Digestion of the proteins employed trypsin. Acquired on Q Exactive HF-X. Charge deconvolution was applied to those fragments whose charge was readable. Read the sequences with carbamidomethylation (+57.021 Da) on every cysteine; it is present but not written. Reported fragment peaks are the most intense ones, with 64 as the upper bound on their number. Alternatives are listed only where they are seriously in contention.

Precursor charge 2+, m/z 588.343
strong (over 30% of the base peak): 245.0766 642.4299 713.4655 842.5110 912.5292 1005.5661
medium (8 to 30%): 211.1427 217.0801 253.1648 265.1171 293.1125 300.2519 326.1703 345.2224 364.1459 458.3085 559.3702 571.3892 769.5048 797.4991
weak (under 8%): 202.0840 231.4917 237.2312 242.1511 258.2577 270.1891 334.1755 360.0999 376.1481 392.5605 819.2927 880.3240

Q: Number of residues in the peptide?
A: Residue count: 11.

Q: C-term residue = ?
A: Arginine, R.

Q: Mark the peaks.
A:
345.22  y3
458.31  y4
571.39  y5
642.43  y6
713.47  y7
842.51  y8
1005.57  y9
334.18  b3
265.12  YE-CO internal
293.11  YE internal

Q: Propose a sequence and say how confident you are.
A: {"GIYEAALIGLR": 0.99}

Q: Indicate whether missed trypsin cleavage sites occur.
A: No site was missed.